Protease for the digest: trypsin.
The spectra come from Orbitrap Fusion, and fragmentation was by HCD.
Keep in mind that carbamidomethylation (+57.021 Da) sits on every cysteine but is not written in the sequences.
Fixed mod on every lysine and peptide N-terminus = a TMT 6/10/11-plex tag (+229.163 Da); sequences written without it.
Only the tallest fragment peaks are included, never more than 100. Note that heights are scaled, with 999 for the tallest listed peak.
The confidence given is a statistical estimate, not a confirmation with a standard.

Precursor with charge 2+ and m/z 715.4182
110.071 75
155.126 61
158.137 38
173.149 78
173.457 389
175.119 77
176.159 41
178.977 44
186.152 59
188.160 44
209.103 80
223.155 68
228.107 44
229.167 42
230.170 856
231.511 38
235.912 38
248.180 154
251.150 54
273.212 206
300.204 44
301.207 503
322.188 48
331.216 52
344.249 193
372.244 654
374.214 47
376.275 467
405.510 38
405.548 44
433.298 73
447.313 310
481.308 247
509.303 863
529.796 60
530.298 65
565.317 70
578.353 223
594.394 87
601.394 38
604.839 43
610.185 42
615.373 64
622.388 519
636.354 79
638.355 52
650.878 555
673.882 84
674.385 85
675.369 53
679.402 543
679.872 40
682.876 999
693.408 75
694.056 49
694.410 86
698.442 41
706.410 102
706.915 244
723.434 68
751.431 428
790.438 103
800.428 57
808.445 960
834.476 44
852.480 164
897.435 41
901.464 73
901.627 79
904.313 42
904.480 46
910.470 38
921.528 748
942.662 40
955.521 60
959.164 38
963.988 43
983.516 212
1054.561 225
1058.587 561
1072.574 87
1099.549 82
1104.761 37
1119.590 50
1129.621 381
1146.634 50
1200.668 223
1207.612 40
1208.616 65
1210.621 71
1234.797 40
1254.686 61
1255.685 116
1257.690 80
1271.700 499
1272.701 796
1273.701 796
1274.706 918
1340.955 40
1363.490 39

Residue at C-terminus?
K (lysine).

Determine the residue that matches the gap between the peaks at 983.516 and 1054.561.
Subtraction gives 71.045, which matches the residue mass of alanine (A) (71.037).

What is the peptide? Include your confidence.
AAHIETMAK
P(correct): 99%

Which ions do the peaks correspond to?
376.28: y1, 447.31: y2, 578.35: y3, 679.40: y4, 808.45: y5, 921.53: y6, 1058.59: y7, 529.80: y7^2, 1129.62: y8, 565.32: y8^2, 301.21: b1, 372.24: b2, 509.30: b3, 622.39: b4, 751.43: b5, 852.48: b6, 983.52: b7, 1054.56: b8, 790.44: y5-H2O, 273.21: a1, 344.25: a2, 481.31: a3, 594.39: a4, 723.43: a5, 955.52: a7, 706.41: precursor-H2O^2, 209.10: internal AH, 223.16: internal HI-CO, 251.15: internal HI, 322.19: internal AHI, 110.07: imm(H), 230.17: tag ion, 530.30: y7^2 isotope

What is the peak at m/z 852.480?
Assignment for m/z 852.480: b6, i.e. the first 6 residues (AAHIET), charge 1+.

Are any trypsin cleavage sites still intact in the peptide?
No missed sites.